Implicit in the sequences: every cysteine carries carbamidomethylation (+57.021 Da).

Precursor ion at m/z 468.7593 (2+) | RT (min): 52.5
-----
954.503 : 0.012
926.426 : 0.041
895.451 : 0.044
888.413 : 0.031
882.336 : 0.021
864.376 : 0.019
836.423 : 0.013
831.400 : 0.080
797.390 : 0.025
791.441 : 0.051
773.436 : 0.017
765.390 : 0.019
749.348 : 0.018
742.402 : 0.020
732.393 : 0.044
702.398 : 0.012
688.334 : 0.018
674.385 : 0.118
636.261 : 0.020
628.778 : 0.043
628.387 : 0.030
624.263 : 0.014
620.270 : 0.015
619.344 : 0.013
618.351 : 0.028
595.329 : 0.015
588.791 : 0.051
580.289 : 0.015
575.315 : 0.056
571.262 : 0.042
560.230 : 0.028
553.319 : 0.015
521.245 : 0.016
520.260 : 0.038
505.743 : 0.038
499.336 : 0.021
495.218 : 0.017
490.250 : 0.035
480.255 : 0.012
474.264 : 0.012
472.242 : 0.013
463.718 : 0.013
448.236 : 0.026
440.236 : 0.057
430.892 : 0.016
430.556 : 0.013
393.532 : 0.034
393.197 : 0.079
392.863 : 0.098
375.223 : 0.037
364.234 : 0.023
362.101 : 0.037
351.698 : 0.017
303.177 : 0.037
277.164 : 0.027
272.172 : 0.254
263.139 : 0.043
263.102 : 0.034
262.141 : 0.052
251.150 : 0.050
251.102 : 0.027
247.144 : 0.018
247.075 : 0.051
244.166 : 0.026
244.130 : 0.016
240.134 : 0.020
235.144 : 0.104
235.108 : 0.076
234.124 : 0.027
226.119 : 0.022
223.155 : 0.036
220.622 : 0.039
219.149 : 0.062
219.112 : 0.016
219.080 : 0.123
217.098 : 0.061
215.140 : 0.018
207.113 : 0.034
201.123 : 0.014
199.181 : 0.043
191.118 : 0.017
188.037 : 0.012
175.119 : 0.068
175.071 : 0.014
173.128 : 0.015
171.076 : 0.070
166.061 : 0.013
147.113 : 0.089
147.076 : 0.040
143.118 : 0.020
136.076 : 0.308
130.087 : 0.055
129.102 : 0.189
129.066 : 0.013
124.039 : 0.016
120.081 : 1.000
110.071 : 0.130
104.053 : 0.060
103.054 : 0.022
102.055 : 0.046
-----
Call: YVVTALDR (fairly confident)
Modifications: none | Monoisotopic mass: 935.5076 Da | Mass error: -3.8 ppm | Intensity explained: 14% | Backbone bonds with an ion: 5 of 7 | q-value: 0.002 | Observed mass: 935.504 Da
Labelled peaks:
175.12	y1
474.26	y4
575.32	y5
674.39	y6
773.44	y7
263.14	b2
235.14	a2
136.08	immonium Y
Likely interfering peptide: LLHLEDELHQR [z=3] - y2 303.18, b3 364.23, y3 440.24, y4 553.32, y6 797.39, y7 926.43

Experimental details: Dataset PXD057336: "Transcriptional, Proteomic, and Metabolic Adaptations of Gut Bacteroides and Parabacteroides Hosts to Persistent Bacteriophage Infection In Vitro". For digestion, trypsin was used. How were the spectra acquired? On Orbitrap Exploris 480, using HCD.